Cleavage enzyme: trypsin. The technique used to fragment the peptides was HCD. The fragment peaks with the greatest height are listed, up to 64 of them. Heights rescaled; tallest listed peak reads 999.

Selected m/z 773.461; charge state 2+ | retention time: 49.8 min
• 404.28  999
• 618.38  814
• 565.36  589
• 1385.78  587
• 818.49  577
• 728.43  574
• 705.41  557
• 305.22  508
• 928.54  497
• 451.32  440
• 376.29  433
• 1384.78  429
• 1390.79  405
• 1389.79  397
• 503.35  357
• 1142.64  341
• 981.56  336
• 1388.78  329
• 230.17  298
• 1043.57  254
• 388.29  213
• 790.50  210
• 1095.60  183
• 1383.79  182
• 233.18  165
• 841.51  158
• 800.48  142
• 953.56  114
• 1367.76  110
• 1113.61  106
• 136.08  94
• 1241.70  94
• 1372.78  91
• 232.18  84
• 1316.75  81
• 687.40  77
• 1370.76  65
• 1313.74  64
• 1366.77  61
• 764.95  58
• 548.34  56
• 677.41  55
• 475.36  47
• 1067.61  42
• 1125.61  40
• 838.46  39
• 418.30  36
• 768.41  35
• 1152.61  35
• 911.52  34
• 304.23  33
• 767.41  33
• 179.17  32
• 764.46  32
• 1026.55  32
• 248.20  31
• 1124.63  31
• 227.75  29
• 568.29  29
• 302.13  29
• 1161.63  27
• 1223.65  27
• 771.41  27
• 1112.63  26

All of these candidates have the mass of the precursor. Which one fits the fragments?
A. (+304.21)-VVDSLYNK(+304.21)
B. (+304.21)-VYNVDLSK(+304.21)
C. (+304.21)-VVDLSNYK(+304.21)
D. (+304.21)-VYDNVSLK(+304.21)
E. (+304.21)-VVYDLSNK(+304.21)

Choose A, (+304.21)-VVDSLYNK(+304.21).

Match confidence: firm, 99%
Fragment ions: imm Y 136.08 | internal VDS 302.13 | tag ion 305.22 | a(1) 376.29 | b(1) 404.28 | y(1) 451.32 | a(2) 475.36 | b(2) 503.35 | y(2)-NH3 548.34 | y(2) 565.36 | b(3) 618.38 | a(4) 677.41 | b(4)-H2O 687.40 | b(4) 705.41 | y(3) 728.43 | parent-H2O++ 764.46 | parent-NH3++ 764.95 | a(5) 790.50 | b(5)-H2O 800.48 | b(5) 818.49 | y(4) 841.51 | y(5)-NH3 911.52 | y(5) 928.54 | a(6) 953.56 | b(6) 981.56 | y(6)-NH3 1026.55 | y(6) 1043.57 | a(7) 1067.61 | b(7) 1095.60 | y(7)-H2O 1124.63 | y(7)-NH3 1125.61 | y(7) 1142.64